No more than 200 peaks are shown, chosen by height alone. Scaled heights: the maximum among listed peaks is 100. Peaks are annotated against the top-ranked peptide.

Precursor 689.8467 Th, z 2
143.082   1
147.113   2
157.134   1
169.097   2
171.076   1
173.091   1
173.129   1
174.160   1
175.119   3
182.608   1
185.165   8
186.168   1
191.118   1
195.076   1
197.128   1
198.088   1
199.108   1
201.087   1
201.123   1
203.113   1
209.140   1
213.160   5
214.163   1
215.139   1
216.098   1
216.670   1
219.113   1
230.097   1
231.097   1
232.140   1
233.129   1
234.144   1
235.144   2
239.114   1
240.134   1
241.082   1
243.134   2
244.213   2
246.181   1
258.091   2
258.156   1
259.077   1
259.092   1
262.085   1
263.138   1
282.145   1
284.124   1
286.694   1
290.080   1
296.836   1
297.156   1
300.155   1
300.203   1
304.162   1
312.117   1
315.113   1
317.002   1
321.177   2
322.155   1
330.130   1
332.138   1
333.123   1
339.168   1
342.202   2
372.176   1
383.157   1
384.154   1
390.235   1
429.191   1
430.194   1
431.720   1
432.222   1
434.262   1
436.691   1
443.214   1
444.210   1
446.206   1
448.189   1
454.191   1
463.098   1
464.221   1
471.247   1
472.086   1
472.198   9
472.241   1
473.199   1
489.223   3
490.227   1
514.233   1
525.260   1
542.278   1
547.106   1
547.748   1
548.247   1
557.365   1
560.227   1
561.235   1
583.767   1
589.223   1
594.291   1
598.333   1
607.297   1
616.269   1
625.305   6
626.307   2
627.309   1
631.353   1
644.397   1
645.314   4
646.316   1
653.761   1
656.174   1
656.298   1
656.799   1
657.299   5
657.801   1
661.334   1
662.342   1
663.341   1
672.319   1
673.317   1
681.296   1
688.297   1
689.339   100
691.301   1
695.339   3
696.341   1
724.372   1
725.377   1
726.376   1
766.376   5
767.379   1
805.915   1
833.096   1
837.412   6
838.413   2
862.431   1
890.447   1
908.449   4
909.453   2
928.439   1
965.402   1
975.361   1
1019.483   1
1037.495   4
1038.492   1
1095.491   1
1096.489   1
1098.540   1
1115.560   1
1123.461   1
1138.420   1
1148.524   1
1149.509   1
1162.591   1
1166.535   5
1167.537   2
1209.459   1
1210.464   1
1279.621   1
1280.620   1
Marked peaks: 147.11 y(1) +K, 234.14 y(2) +S, 321.18 y(3) +S, 434.26 y(4) +I, 594.29 y(5) +C[Carbamidomethyl], 695.34 y(6) +T, 766.38 y(7) +A, 837.41 y(8) +A, 908.45 y(9) +A, 1037.50 y(10) +E, 1166.54 y(11) +E, 583.77 y(11)++, 1279.62 y(12) +L, 213.16 b(2) +VL, 342.20 b(3) +E, 471.25 b(4) +E, 542.28 b(5) +A, 339.17 y(6)-H2O++, 890.45 y(9)-H2O, 1019.48 y(10)-H2O, 1148.52 y(11)-H2O, 1149.51 y(11)-NH3, 185.17 a(2), 143.08 internal AA, 173.09 internal AT, 173.13 internal IS-CO, 201.09 internal EA, 201.12 internal IS, 215.14 internal LE-CO, 231.10 internal EE-CO, 241.08 internal EE-H2O, 243.13 internal LE, 259.09 internal EE, 262.09 internal TC[Carbamidomethyl], 312.12 internal EEA-H2O, 315.11 internal ATC[Carbamidomethyl]-H2O, 330.13 internal EEA, 333.12 internal ATC[Carbamidomethyl], 372.18 internal LEE, 443.21 internal LEEA, 446.21 internal ATC[Carbamidomethyl]I, 448.19 internal C[Carbamidomethyl]ISS, 186.17 a(2) iso1, 214.16 b(2) iso1, 696.34 y(6) iso1, 767.38 y(7) iso1, 838.41 y(8) iso1, 909.45 y(9) iso1, 1038.49 y(10) iso1, 1167.54 y(11) iso1, 1280.62 y(12) iso1
Best candidate: VLEEAAATC[Carbamidomethyl]ISSK, 0.99
Calculated mass: 1377.6810 Da; Intensity explained: 29%; Bonds covered: 12 of 12; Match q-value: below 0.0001; Organism: Entamoeba histolytica; Observed mass: 1377.679 Da; Order not shown by the fragments: none

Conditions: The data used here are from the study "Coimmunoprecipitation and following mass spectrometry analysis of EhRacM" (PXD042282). Source organism: Entamoeba histolytica HM-1:IMSS. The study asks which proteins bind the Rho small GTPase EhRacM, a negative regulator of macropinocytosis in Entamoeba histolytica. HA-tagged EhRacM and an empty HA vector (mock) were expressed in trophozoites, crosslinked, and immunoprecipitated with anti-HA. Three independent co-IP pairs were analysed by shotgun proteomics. The sample: strain: HM-1:IMSS; material: trophozoites; genotype: HA-EhRacM overexpression; treatment: DSP crosslinking; medium: BIS medium; extract: anti-HA co-immunoprecipitation eluate. Protein cleavage by trypsin. Which instrument? Orbitrap Fusion Lumos.